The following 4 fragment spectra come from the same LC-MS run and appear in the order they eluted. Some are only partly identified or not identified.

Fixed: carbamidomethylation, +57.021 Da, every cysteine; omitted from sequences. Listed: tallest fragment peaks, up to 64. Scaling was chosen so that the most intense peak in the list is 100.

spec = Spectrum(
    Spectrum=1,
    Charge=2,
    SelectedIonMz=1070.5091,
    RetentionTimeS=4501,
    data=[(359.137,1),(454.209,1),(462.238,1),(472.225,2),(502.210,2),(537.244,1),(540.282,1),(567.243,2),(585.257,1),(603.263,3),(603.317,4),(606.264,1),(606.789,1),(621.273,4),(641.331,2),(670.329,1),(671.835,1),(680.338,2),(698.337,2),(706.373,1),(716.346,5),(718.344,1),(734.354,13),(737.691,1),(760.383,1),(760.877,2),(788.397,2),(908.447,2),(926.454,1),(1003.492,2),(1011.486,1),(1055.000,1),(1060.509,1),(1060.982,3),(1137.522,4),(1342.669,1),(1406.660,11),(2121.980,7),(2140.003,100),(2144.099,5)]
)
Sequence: MGTSIMLPTAGGDLDISSAM[Oxidation]R [0.90]
Explained intensity: 76%
Fragment annotation: 359.137 b4-H2O | 472.225 b5-H2O | 603.263 b6-H2O | 621.273 b6 | 680.338 y6 | 716.346 b7-H2O | 734.354 b7 | 760.383 y15++ | 908.447 y8 | 1003.492 b10 | 1060.509 b11 | 1137.522 y11 | 1406.660 y14 | 2140.003 precursor

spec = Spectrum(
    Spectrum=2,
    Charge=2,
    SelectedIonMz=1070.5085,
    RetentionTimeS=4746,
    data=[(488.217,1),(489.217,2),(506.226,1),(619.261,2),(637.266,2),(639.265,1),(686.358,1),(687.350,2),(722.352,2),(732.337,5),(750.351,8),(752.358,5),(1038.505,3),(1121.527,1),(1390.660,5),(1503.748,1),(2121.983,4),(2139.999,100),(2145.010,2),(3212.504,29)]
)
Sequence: M[Oxidation]GTSIMLPTAGGDLDISSAMR [0.60] or other [0.40]
Fragment annotation: 488.217 b5-H2O | 506.226 b5 | 619.261 b6-H2O | 637.266 b6 | 686.358 b7-CH4SO | 722.352 a7 | 732.337 b7-H2O | 750.351 b7 | 1038.505 precursor-CH4SO++ | 1121.527 y11 | 1390.660 y14 | 1503.748 y15 | 2139.999 precursor

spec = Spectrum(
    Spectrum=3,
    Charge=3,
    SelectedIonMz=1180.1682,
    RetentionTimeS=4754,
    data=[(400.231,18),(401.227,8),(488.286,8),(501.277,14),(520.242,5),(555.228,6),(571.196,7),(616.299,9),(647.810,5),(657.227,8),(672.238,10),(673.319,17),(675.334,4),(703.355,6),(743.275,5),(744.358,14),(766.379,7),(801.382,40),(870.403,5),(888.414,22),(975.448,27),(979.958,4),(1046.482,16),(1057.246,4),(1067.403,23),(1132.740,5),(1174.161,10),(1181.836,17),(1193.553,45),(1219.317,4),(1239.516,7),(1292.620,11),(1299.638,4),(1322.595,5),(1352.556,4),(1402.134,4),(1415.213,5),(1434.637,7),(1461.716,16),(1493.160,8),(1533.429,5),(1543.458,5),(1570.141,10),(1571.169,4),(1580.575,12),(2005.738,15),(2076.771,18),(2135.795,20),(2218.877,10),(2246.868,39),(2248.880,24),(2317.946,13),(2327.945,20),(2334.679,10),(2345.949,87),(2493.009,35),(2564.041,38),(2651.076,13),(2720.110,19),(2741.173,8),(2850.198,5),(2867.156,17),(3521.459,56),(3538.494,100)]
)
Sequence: HDTGCTAGSGM[Oxidation]DSMGVFYDAGLVFASSGAGDTPQR [0.50] or HDTGCTAGSGMDSM[Oxidation]GVFYDAGLVFASSGAGDTPQR [0.50]
Fragment annotation (best match): 400.231 y3 | 501.277 y4 | 571.196 b5 | 616.299 y5 | 672.238 b6 | 673.319 y6 | 703.355 y14++ | 743.275 b7 | 744.358 y7 | 801.382 y8 | 870.403 y9-H2O | 888.414 y9 | 975.448 y10 | 979.958 y19++ | 1046.482 y11 | 1067.403 b21++ | 1174.161 precursor-H2O+++ | 1193.553 y12 | 1292.620 y13 | 1570.141 b32++ | 1580.575 b16 | 2005.738 b19 | 2076.771 b20 | 2218.877 a22 | 2246.868 b22 | 2317.946 a23 | 2327.945 b23-H2O | 2345.949 b23 | 2493.009 b24 | 2564.041 b25 | 2651.076 b26 | 2720.110 b27-H2O | 3538.494 precursor

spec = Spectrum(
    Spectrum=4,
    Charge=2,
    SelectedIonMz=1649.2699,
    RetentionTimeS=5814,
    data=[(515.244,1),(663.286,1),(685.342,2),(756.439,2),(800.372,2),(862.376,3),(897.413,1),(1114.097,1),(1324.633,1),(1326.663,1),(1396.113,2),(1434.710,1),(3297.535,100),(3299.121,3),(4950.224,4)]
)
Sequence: AAVSDQLDNTYTM[Oxidation]ALLSYTFTLAQNQDMR [0.60] or other [0.40]
Fragment annotation: 663.286 y5 | 685.342 b7 | 800.372 b8 | 862.376 y7 | 1324.633 y11

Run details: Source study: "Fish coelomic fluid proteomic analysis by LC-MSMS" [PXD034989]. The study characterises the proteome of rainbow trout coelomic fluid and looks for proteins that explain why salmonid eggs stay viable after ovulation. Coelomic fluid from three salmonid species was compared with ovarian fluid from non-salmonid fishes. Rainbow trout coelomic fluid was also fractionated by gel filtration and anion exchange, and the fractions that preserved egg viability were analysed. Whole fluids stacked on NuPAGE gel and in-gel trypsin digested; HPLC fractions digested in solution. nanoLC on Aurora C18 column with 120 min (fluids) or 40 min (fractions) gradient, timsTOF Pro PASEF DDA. The peptides result from digestion with trypsin. MS instrument: timsTOF Pro.